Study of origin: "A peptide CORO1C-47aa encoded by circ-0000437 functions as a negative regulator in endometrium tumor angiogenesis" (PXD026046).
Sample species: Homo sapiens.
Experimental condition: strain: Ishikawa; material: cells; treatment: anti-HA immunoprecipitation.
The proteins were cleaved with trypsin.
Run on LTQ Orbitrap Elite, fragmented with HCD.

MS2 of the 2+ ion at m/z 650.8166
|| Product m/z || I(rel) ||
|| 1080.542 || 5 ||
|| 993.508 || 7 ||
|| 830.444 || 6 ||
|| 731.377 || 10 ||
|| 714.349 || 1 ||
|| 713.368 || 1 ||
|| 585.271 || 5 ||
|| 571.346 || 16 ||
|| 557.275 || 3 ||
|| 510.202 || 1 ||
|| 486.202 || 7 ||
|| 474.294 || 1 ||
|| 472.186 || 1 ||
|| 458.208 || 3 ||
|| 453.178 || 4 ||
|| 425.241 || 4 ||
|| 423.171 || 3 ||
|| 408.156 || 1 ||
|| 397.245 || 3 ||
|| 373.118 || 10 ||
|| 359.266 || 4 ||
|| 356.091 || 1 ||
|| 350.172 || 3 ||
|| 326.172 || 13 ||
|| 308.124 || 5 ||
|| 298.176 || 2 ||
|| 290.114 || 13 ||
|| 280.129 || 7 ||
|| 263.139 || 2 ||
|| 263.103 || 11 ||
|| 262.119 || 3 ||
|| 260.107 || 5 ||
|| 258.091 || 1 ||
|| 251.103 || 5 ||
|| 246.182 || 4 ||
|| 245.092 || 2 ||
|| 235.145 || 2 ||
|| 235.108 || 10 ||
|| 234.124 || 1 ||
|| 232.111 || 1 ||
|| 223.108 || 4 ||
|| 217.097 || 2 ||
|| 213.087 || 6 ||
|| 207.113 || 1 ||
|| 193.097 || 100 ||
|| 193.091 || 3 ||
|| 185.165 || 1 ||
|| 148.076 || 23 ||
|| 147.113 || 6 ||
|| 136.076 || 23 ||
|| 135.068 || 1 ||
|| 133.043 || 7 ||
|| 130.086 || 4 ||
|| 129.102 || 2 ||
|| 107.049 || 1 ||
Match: (+57.02)-YSYVC(+57.02)PDLVK (0.90)
Bonds covered: 9 of 9
Organism: Homo sapiens
Precursor neutral mass: 1299.619 Da
Residues the ladder does not order: none
Marked peaks:
* 147.113 = y(1)
* 246.182 = y(2)
* 359.266 = y(3)
* 474.294 = y(4)
* 571.346 = y(5)
* 731.377 = y(6)
* 830.444 = y(7)
* 993.508 = y(8)
* 1080.542 = y(9)
* 308.124 = b(2)
* 129.102 = y(1)-H2O
* 130.086 = y(1)-NH3
* 713.368 = y(6)-H2O
* 714.349 = y(6)-NH3
* 290.114 = b(2)-H2O
* 453.178 = b(3)-H2O
* 193.097 = a(1)
* 280.129 = a(2)
* 213.087 = int(PD)
* 223.108 = int(SY-CO)
* 232.111 = int(VC(+57.02)-CO)
* 235.145 = int(YV-CO)
* 251.103 = int(SY)
* 258.091 = int(C(+57.02)P)
* 260.107 = int(VC(+57.02))
* 263.139 = int(YV)
* 326.172 = int(PDL)
* 350.172 = int(SYV)
* 373.118 = int(C(+57.02)PD)
* 423.171 = int(YVC(+57.02))
* 425.241 = int(PDLV)
* 472.186 = int(VC(+57.02)PD)
* 486.202 = int(C(+57.02)PDL)
* 510.202 = int(SYVC(+57.02))
* 133.043 = immonium C(cam)
* 136.076 = immonium Y